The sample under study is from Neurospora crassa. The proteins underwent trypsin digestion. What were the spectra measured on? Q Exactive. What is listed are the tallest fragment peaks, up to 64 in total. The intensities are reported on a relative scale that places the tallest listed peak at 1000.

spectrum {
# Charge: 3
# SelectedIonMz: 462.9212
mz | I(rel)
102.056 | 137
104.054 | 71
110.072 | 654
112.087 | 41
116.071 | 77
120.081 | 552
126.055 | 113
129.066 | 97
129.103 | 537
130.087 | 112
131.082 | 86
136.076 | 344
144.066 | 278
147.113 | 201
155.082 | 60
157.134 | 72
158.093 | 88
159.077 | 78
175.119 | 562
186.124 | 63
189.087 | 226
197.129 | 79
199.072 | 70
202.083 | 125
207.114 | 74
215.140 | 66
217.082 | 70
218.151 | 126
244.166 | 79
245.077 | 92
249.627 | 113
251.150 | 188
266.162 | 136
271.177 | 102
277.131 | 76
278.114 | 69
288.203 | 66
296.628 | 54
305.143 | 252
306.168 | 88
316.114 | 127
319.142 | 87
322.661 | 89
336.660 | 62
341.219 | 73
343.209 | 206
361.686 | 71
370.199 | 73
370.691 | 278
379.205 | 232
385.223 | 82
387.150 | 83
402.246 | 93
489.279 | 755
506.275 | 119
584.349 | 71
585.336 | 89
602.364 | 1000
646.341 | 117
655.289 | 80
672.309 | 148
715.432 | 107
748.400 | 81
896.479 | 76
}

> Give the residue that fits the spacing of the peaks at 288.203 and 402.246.
The residue matching the gap of 114.043 is asparagine (N), residue mass 114.043.

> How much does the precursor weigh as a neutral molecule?
1385.742 Da, i.e. (m/z − 1.00728) × 3.

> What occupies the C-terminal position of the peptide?
R (arginine).

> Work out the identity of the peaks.
y1 +R	175.119
y2 +L	288.203
y3 +N	402.246
y4 +S	489.279
y5 +L	602.364
b2 +HK	266.162
b5 +YNE	672.309
b5²⁺	336.660
y1-NH3	158.093
y2-NH3	271.177
y3-NH3	385.223
y5-H2O	584.349
y5-NH3	585.336
b5-NH3	655.289
internal SN	202.083
internal YN	278.114
imm E	102.056
imm H	110.072
imm R-NH3	112.087
imm Y	136.076

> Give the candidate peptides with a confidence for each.
HKYNEILSNLR
Reliability: 99%